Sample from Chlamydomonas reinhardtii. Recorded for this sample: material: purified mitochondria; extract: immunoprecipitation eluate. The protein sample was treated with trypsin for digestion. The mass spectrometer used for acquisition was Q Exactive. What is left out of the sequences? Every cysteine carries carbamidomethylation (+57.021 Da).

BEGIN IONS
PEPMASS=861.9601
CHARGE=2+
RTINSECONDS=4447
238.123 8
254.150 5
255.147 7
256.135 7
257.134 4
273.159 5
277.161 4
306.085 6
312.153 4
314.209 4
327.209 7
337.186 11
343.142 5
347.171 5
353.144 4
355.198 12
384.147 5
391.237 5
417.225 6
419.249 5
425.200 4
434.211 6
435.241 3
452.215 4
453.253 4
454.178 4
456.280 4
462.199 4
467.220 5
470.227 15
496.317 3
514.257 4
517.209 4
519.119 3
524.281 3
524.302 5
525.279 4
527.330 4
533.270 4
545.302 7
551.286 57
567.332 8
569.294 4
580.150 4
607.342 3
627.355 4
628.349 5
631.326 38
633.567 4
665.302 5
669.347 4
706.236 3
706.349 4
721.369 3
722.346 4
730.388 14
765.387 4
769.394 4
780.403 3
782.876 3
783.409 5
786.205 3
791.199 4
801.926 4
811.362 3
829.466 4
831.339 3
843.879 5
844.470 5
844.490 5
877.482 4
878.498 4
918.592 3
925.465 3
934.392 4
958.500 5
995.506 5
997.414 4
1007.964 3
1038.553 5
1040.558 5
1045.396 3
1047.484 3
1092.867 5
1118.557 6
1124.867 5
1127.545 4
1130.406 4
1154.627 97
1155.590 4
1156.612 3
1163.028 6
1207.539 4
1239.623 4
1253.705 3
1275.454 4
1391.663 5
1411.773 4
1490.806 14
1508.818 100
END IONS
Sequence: DVPGTVPVDLVPDLMR, very high, 99%
Modified residues: none | Theoretical neutral mass: 1721.9022 Da | Mass error: +2.0 ppm | Bonds covered: 8 of 15 | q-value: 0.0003 | Observed mass: 1721.906 Da
Assignments: 419.249 = y3 | 631.326 = y5 | 730.388 = y6 | 958.500 = y8 | 1154.627 = y10 | 1253.705 = y11 | 627.355 = y11^2+ | 1411.773 = y13 | 1508.818 = y14 | 312.153 = b3 | 470.227 = b5 | 569.294 = b6 | 1040.558 = y9-NH3 | 669.347 = y12-NH3^2+ | 1490.806 = y14-H2O | 452.215 = b5-H2O | 551.286 = b6-H2O | 254.150 = internal VPG | 355.198 = internal VPGT